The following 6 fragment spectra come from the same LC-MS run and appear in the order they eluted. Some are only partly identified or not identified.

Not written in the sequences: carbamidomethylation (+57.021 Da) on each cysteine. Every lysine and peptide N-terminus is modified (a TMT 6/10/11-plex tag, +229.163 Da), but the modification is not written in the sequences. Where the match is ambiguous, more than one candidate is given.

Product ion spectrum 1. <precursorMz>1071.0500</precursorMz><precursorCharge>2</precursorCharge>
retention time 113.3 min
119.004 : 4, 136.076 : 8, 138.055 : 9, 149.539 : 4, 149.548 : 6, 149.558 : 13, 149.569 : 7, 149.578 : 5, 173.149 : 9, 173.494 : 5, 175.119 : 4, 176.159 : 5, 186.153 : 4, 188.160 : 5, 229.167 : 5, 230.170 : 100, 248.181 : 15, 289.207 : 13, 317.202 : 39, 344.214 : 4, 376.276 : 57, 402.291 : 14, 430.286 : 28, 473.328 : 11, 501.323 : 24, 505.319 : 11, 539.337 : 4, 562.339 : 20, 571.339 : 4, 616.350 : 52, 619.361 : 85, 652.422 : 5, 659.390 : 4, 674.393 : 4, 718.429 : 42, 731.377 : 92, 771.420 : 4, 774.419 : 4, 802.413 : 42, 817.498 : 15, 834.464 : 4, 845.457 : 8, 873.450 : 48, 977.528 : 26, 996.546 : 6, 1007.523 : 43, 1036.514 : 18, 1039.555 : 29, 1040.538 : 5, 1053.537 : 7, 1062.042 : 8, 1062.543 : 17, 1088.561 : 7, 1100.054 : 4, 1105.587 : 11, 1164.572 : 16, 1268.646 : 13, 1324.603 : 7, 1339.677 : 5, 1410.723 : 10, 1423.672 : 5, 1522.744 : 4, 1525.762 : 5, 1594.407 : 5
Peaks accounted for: 376.276 is y1 +K, 505.319 is y2 +E, 562.339 is y3 +G, 619.361 is y4 +G, 718.429 is y5 +V, 817.498 is y6 +V, 977.528 is y7 +C, 1105.587 is y8 +Q, 1268.646 is y9 +Y, 1339.677 is y10 +A, 1410.723 is y11 +A, 1525.762 is y12 +D, 317.202 is b1 +S, 430.286 is b2 +L, 501.323 is b3 +A, 616.350 is b4 +D, 731.377 is b5 +D, 802.413 is b6 +A, 873.450 is b7 +A, 1036.514 is b8 +Y, 1164.572 is b9 +Q, 1324.603 is b10 +C, 1423.672 is b11 +V, 1522.744 is b12 +V, 1088.561 is y8-NH3, 289.207 is a1, 402.291 is a2, 473.328 is a3, 774.419 is a6, 845.457 is a7, 1062.042 is prec-H2O 2+, 1062.543 is prec-NH3 2+, 136.076 is Y immonium, 230.170 is cleaved tag
Match: SLADDAAYQCVVGGEK
Probability: 0.99
Modifications: only the fixed ones

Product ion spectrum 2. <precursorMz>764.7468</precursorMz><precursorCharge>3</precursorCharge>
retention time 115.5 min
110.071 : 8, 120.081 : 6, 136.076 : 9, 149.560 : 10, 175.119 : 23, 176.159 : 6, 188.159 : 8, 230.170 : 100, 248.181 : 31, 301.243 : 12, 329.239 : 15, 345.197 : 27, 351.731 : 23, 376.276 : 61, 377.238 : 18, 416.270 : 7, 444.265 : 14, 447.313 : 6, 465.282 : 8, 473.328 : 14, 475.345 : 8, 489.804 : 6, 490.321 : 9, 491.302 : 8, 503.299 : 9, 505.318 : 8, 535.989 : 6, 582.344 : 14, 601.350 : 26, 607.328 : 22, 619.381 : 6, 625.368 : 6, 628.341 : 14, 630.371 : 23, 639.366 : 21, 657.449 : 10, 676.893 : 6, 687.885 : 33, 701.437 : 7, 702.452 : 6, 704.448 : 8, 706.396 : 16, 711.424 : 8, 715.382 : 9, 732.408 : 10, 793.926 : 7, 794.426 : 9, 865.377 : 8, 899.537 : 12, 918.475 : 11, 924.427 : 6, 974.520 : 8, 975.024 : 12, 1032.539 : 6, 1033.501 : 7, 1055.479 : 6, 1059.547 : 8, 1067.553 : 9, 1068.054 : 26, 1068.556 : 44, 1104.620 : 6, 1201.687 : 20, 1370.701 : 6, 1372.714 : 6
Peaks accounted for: 376.276 is y1 +K, 475.345 is y2 +V, 630.371 is y6 2+, 687.885 is y7 2+ +D, 793.926 is y9 2+ +PD, 974.520 is y12 2+ +VYV, 345.197 is b1 +D, 444.265 is b2 +V, 607.328 is b3 +Y, 706.396 is b4 +V, 918.475 is b6 +PD, 1033.501 is b7 +D, 416.270 is a2, 120.081 is F immonium, 136.076 is Y immonium, 230.170 is cleaved tag, 794.426 is y9 2+ isotope, 975.024 is y12 2+ isotope
Match: DVYVPDDKEEFVK with a sodium ion in place of a proton (+21.982 Da) (unlocalised)
Probability: 0.90

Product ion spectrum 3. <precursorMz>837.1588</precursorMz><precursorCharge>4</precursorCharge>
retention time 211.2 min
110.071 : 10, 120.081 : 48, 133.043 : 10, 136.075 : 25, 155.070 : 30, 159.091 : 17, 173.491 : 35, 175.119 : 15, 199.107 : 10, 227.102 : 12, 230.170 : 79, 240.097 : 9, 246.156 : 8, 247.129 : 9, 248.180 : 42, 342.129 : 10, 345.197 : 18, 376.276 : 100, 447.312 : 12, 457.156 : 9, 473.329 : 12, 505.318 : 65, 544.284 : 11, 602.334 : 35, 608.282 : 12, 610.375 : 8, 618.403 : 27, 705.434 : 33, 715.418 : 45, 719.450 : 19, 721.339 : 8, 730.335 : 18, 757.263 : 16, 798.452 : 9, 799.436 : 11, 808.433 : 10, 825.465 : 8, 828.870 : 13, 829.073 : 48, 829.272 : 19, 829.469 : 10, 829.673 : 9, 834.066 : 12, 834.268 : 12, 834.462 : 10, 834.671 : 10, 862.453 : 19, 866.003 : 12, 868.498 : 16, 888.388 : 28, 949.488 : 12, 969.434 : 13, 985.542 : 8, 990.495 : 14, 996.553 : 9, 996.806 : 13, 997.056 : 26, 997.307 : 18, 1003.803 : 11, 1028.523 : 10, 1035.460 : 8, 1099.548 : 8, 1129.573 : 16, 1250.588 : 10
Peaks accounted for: 376.276 is y1 +K, 505.318 is y2 +E, 618.403 is y3 +L, 719.450 is y4 +T, 1099.548 is y17 2+, 345.197 is b1 +N[+0.9840], 888.388 is b8, 1035.460 is b9 +F, 342.129 is int. PED, 120.081 is F immonium, 136.075 is Y immonium, 230.170 is cleaved tag
Match: N[+0.9840]GGGDAGEFLPEDFRDGEYEAAVTLEK
Probability: 0.90
Modifications: deamidation on N1

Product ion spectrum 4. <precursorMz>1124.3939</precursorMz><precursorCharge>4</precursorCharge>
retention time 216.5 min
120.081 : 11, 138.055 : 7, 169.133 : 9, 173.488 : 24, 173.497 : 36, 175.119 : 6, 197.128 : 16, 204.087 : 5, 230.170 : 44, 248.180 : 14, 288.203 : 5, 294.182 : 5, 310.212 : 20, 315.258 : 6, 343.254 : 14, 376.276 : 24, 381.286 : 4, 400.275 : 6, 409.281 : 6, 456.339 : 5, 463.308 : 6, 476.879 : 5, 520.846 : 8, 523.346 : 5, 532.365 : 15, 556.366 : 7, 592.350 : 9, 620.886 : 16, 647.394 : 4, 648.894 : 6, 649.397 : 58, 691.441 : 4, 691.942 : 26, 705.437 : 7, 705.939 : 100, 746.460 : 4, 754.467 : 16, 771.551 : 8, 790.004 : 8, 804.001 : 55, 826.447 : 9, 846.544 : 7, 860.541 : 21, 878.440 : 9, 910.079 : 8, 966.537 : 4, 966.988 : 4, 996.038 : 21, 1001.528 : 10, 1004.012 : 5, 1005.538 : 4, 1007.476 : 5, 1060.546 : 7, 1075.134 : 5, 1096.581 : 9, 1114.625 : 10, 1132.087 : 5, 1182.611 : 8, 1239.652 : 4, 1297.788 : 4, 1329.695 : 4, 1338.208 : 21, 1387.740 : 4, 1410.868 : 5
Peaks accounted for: 376.276 is y1 +K, 463.308 is y2 +S, 592.350 is y3 +E, 878.440 is y6 +GND, 1007.476 is y7 +E, 826.447 is y11 2+, 996.038 is y14 2+ +PLE, 1096.581 is y16 2+ +SN, 1132.087 is y17 2+ +A, 1182.611 is y18 2+ +T, 1338.208 is y21 2+ +PTL, 1387.740 is y22 2+ +V, 343.254 is b1 +I, 771.551 is b3 +AK, 520.846 is b6 2+ +PTA, 556.366 is b7 2+ +A, 620.886 is b8 2+ +E, 1297.788 is b9 +G, 649.397 is b9 2+, 1410.868 is b10 +L, 705.939 is b10 2+, 754.467 is b11 2+ +P, 804.001 is b12 2+ +V, 860.541 is b13 2+ +L, 910.079 is b14 2+ +V, 1329.695 is y21-NH3 2+, 315.258 is a1, 169.133 is int. PV-CO, 197.128 is int. PV, 310.212 is int. LPV, 409.281 is int. PVLV, 230.170 is cleaved tag
Match: IAKPTAAEGLPVLVPTLTASNPLESSLKEGNDESK via the M+1 peak
Probability: 0.99
Modifications: only the fixed ones

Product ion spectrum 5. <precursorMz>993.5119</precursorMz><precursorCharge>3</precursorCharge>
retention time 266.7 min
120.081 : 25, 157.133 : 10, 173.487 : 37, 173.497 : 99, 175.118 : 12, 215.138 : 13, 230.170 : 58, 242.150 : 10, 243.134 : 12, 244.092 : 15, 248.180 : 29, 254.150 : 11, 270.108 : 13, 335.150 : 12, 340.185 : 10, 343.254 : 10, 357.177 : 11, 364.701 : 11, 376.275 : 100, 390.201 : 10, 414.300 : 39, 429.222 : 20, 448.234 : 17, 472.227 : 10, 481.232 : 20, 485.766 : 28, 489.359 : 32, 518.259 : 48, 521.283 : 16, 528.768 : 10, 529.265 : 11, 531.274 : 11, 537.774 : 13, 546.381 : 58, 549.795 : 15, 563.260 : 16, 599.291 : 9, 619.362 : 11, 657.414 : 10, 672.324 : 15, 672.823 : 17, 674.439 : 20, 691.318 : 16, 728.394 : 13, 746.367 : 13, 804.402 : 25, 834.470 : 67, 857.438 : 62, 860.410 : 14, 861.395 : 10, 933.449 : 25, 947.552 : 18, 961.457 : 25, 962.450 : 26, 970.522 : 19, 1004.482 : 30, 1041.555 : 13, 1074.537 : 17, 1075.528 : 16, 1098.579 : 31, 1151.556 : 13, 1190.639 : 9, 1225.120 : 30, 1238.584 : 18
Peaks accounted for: 376.275 is y1 +K, 489.359 is y2 +L, 546.381 is y3 +G, 674.439 is y4 +Q, 834.470 is y5 +C, 947.552 is y6 +I, 1190.639 is y8 +DQ, 746.367 is b4, 860.410 is b5 +N, 961.457 is b6 +T, 1074.537 is b7 +L, 657.414 is y4-NH3, 357.177 is int. DQI, 230.170 is cleaved tag
Match: WNTDNTLGTEIAIEDQICQGLK via the M+1 peak
Probability: 0.75

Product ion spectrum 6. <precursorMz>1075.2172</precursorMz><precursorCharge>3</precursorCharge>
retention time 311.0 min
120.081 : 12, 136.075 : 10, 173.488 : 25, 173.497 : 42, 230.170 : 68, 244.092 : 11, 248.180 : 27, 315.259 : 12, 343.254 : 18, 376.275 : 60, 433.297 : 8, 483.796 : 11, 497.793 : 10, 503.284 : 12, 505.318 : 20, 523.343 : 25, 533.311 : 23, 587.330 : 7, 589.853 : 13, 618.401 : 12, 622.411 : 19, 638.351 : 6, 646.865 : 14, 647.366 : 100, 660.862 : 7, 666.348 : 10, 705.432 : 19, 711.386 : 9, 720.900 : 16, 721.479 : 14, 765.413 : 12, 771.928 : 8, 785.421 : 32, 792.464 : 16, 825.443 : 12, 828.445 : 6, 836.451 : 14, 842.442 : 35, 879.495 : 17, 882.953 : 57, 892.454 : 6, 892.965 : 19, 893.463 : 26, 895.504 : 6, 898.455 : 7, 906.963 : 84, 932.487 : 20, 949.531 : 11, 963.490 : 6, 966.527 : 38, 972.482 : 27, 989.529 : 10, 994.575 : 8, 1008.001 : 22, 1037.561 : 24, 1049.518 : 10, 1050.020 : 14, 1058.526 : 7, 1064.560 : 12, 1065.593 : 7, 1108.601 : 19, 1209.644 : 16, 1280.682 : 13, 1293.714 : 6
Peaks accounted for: 376.275 is y1 +K, 433.297 is y2 +G, 892.454 is y6, 503.284 is y7 2+ +I, 963.490 is b7-H2O, 120.081 is F immonium, 136.075 is Y immonium, 230.170 is cleaved tag, 893.463 is y6 isotope
Match: STFEISSVQASDEGTYSVVIENSEGK via the M+2 peak
Probability: 0.40

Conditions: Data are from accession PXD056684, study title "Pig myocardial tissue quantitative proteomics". Derived from Sus scrofa domesticus. Recorded for this sample: strain: Large White; material: myocardial tissue. Enzyme used for proteolysis: trypsin. MS instrument: Orbitrap Fusion | fragmentation: HCD.